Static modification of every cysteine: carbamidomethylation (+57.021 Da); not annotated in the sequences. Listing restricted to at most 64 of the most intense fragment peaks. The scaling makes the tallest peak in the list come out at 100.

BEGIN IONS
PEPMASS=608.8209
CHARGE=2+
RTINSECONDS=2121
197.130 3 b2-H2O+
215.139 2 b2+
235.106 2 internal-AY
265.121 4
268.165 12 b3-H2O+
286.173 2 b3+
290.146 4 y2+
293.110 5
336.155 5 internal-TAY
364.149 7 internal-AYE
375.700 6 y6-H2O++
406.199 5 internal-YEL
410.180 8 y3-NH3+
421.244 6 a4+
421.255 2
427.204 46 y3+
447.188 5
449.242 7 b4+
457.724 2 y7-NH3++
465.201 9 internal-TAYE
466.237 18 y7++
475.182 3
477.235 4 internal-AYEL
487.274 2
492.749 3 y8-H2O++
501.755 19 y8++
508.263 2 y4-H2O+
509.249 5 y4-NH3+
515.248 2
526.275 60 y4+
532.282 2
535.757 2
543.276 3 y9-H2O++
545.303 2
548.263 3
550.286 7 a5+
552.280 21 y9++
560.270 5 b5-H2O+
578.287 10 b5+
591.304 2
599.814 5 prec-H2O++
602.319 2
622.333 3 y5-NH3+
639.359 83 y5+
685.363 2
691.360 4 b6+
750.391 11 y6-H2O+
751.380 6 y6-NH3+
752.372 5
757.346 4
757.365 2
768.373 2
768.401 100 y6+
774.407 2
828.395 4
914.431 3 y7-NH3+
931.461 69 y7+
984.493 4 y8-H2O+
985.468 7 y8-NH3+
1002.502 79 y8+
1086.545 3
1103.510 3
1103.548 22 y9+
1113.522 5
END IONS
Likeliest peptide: LTAYELVHDR
Assignment confidence: 99%
Modified residues: none; Theoretical neutral mass: 1215.6248 Da; Mass error: +2.0 ppm; Intensity explained: 91%; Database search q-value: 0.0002

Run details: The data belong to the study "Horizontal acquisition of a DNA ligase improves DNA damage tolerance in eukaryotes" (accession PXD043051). Sample: Adineta vaga. Sample conditions: material: whole animal soluble protein extract. Peptides were generated by digestion with trypsin. MS instrument: timsTOF Pro.